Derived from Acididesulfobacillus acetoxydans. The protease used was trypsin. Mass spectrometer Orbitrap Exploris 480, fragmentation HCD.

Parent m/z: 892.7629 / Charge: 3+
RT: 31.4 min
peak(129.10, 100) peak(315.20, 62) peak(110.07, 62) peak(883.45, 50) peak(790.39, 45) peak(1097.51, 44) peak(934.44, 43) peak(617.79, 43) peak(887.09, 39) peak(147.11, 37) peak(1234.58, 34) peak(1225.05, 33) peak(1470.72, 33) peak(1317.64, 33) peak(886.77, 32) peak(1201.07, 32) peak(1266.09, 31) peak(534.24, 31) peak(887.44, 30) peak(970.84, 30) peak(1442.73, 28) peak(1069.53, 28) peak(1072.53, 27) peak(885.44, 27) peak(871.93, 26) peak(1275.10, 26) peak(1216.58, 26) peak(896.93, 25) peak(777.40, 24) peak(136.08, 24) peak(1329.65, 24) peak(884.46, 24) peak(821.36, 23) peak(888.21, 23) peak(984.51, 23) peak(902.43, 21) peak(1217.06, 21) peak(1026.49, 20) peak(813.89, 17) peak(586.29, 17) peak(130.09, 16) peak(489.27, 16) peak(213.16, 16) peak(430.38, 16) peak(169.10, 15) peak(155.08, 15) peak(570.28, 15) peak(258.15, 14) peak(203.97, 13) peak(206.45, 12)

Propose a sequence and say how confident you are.
KVDQDEGIVTDEIHYLTADEEEK
Reliability: 0.99

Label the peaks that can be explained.
110.07: imm H, 129.10: y1-H2O, 130.09: y1-NH3, 136.08: imm Y, 147.11: y1, 213.16: int. IV, 258.15: y2-H2O, 315.20: a3, 534.24: y4, 586.29: b5, 617.79: y10^2+, 790.39: b14^2+, 821.36: y7, 871.93: b15^2+, 885.44: b8, 887.09: precursor-NH3^3+, 934.44: y8, 984.51: b9, 1097.51: y9, 1201.07: b21^2+, 1225.05: y21^2+, 1234.58: y10, 1266.09: y22-NH3^2+, 1329.65: y11-H2O, 1442.73: b13

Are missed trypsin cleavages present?
1 skipped, after K1.